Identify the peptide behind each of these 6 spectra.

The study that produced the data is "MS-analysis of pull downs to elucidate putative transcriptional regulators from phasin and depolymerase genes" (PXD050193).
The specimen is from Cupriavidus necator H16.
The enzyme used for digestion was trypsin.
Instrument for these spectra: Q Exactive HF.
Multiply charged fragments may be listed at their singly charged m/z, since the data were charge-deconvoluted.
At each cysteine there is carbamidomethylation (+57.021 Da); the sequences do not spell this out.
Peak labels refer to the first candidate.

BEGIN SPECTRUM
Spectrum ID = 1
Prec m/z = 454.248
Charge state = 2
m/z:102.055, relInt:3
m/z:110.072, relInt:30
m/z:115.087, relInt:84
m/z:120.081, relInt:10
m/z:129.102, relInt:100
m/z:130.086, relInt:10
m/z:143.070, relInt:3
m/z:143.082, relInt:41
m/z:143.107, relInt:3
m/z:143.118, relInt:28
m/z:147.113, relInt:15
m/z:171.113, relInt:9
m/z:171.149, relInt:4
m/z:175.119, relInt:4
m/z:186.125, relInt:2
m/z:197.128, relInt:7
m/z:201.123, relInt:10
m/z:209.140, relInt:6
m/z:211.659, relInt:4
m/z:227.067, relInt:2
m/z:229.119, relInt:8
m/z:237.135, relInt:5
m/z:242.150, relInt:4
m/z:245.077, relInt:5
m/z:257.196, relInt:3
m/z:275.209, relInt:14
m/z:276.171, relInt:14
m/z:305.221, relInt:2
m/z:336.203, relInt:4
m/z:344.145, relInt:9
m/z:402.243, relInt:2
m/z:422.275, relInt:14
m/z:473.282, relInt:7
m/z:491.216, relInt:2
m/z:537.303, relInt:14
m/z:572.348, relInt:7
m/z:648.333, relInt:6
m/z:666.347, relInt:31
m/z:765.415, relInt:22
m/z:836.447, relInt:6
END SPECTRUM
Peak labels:
129.10  y1-H2O+
115.09  a2+
143.08  b2+
666.35  y5+
143.12  int(AV-CO)
765.42  y6+
147.11  y1+
422.28  y3+
537.30  y4+
276.17  int(FK)
275.21  y2+
120.08  F immonium
130.09  y1-NH3+
201.12  int(VE-CO)
171.11  int(AV)
344.15  int(VED)
229.12  int(VE)
836.45  y7+
648.33  y5-H2O+
245.08  int(ED)
242.15  b3+
257.20  y2-H2O+
102.06  E immonium
227.07  int(ED-H2O)
491.22  int(VEDF)
Sequences that fit:
1. AAVEDFKK, probability 99%
Formula: C41H66N10O13; Cleavages seen: 7 of 7; From protein: ATP synthase subunit alpha (atpA, Q0K5M5); Position in protein: 502-509

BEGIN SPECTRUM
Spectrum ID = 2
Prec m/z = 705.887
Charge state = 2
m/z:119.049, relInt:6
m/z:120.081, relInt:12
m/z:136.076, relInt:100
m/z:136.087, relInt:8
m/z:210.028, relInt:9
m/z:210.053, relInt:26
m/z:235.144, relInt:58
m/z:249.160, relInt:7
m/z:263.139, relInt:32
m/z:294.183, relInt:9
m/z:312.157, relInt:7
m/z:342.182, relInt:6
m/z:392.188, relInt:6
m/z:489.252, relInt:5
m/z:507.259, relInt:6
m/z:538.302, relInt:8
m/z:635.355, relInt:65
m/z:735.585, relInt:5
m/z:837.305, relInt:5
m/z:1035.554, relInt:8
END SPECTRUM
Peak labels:
136.08  Y immonium
635.36  y5+
235.14  a2+
263.14  b2+
120.08  F immonium
294.18  y2+
538.30  y4+
1035.55  y9+
342.18  int(PPF)
489.25  int(PPFF)
Sequences that fit:
1. VYLDTLAPPFFK, probability 90%
Formula: C71H103N13O17; Cleavages seen: 5 of 11; From protein: Arginine/lysine/ornithine decarboxylase (ldcC, Q0K7L5); Position in protein: 145-156

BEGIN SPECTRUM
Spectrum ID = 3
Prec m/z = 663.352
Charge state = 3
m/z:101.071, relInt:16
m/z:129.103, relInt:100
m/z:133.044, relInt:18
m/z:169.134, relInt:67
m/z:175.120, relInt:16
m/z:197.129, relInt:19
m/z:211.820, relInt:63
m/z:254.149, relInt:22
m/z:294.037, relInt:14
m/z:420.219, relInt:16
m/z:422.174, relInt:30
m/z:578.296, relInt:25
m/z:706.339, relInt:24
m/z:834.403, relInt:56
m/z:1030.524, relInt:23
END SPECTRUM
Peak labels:
834.40  y10+
578.30  y6+
706.34  y8+
1030.52  y12+
254.15  int(PVG)
101.07  Q immonium
175.12  y1+
420.22  y4+
Sequences that fit:
1. TKLDQTASLPVGAGASASGTR, probability 90%
Formula: C82H142N26O31; Cleavages seen: 6 of 20; From protein: Cation/multidrug efflux system outer membrane porin (acrC5, Q0K7R6); Position in protein: 88-108

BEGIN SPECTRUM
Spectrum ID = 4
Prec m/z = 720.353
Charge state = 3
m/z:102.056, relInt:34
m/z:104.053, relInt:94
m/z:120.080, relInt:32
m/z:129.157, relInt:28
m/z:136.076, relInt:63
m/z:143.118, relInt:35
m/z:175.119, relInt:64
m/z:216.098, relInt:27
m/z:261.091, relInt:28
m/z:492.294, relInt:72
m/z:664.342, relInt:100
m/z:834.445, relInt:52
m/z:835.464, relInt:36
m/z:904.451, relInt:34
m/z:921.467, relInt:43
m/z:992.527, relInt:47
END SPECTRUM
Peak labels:
664.34  y6+
104.05  M immonium
492.29  y4+
175.12  y1+
136.08  Y immonium
834.45  y8+
102.06  E immonium
904.45  y9-NH3+
120.08  F immonium
261.09  int(ME)
216.10  b3+
Sequences that fit:
1. GGTTYAALTAMEASGIGDAFVR, probability 90%
Formula: C93H147N25O32S; Cleavages seen: 5 of 21; From protein: Pyrroline-5-carboxylate reductase (proC, Q0K740); Position in protein: 238-259

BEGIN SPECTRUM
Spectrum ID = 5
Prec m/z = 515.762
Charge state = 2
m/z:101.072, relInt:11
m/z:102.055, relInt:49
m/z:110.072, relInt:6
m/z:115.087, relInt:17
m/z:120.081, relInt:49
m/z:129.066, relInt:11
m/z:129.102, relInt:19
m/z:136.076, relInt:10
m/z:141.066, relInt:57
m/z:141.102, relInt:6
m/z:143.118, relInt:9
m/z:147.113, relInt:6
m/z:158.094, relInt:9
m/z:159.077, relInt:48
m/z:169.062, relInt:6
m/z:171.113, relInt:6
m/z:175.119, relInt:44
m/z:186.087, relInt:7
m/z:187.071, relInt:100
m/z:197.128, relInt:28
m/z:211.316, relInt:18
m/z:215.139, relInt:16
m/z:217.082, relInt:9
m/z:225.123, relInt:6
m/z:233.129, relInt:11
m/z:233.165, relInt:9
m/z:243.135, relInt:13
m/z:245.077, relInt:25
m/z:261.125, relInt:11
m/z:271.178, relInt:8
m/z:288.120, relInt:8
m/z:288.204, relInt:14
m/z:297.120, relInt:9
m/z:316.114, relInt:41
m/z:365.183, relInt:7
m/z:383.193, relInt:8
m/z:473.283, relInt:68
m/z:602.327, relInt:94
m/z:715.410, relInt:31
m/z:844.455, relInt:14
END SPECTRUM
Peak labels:
187.07  b2+
602.33  y5+
473.28  y4+
102.06  E immonium
159.08  a2+
175.12  y1+
316.11  b3+
715.41  y6+
245.08  int(DE)
215.14  int(EI-CO)
844.46  y7+
288.20  y2+
243.14  int(EI)
101.07  Q immonium
158.09  y1-NH3+
217.08  int(DE-CO)
271.18  y2-NH3+
288.12  a3+
186.09  int(GQ)
169.06  b2-H2O+
225.12  int(EI-H2O)
Sequences that fit:
1. ADEIEGQLR, probability 99%
Formula: C42H71N13O17; Cleavages seen: 6 of 8; From protein: Chaperone SurA (surA, Q0KEA9); Position in protein: 100-108

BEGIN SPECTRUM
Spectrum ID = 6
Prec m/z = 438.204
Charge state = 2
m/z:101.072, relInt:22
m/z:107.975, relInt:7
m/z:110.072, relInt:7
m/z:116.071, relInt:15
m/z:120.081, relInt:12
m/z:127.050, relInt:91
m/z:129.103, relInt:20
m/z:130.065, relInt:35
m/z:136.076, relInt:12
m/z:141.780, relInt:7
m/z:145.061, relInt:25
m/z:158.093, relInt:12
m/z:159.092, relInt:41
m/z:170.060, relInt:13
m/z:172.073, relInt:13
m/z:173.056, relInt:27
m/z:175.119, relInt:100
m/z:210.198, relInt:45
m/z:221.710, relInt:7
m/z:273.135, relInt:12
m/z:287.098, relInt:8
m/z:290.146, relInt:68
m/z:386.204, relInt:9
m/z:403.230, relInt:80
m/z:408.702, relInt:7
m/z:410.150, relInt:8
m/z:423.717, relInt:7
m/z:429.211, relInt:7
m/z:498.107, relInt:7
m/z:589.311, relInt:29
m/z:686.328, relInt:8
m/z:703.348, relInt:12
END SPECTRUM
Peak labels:
175.12  y1+
403.23  y3+
290.15  y2+
159.09  W immonium
589.31  y4+
173.06  b2+
145.06  a2+
158.09  y1-NH3+
703.35  y5+
386.20  y3-NH3+
686.33  y5-NH3+
287.10  b3+
Sequences that fit:
1. GDNWIDR, probability 99%
Formula: C37H54N12O13; Cleavages seen: 5 of 6; From protein: DUF1857 family protein (H16_A2121, Q0K9V1); Position in protein: 54-60